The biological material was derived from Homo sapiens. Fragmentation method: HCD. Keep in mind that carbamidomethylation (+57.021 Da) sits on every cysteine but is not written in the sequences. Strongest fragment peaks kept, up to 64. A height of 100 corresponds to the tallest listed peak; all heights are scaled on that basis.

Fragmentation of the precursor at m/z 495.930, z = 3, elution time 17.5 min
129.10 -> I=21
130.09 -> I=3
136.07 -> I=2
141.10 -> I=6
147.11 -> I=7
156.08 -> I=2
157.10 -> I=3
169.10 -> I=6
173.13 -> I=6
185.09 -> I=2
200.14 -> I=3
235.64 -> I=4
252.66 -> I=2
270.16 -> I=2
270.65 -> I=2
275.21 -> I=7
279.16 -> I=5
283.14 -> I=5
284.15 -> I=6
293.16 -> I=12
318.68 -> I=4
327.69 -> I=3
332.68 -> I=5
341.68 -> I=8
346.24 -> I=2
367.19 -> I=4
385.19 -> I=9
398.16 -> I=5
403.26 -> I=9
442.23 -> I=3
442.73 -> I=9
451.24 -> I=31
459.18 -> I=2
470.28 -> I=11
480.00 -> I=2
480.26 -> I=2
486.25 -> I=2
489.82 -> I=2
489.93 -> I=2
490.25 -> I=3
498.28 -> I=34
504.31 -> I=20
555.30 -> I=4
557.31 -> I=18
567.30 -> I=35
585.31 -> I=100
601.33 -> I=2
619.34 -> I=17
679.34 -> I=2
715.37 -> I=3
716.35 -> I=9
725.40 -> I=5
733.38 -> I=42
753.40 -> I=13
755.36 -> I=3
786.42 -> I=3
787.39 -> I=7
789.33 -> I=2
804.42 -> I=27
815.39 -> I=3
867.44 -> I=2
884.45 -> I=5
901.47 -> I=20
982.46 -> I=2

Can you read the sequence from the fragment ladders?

Given a precursor m/z of 495.930 and a charge of 3+, the neutral mass equals 1484.768 Da.

Start at 19.018 (water plus a proton) and follow the y series from the C-terminus:
y1 147.11: +128.09 = K
y2 275.21: +128.10 = K
y3 346.24: +71.03 = A
y4 403.26: +57.02 = G
y5 504.31: +101.05 = T
y6 619.34: +115.03 = D
y7 733.38: +114.04 = N
y8 804.42: +71.04 = A
y9 901.47: +97.05 = P
What remains between the final y ion and the whole peptide (MH+)? 584.31 = a gap, not read here

b ions read from the N-terminal end; the starting point is a proton (1.007):
b ion 385.19: +384.18 = a gap, not read here
b ion 498.28: +113.09 = L/I
b ion 585.31: +87.03 = S
b ion 753.40: +168.09 = a gap, perhaps A + P
b ion 867.44: +114.04 = N
b ion 982.46: +115.02 = D

Combined: <gap 384.18>LSPANDTGAKK. These steps give only the mass of each gap. I and L are not distinguished.

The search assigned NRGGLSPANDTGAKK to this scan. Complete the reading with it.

- NRGG: calculated 384.187, observed 384.18
Peptide mass: 1484.770 Da (calculated).

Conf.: confident
Identified fragments:
147.11 y1 +K
275.21 y2 +K
346.24 y3 +A
403.26 y4 +G
504.31 y5 +T
252.66 y5++
619.34 y6 +D
733.38 y7 +N
367.19 y7++
804.42 y8 +A
901.47 y9 +P
451.24 y9++
385.19 b4
498.28 b5 +L
585.31 b6 +S
293.16 b6++
341.68 b7++ +P
753.40 b8 +A
867.44 b9 +N
982.46 b10 +D
129.10 y1-H2O
130.09 y1-NH3
601.33 y6-H2O
715.37 y7-H2O
716.35 y7-NH3
787.39 y8-NH3
884.45 y9-NH3
442.23 y9-H2O++
442.73 y9-NH3++
156.08 b3-NH3++
567.30 b6-H2O
284.15 b6-H2O++
332.68 b7-H2O++
470.28 a5
557.31 a6
725.40 a8
489.93 precursor-H2O+++
490.25 precursor-NH3+++
141.10 internal PA-CO
157.10 internal SP-CO
169.10 internal PA
185.09 internal SP
200.14 internal AK
283.14 internal PAN
398.16 internal PAND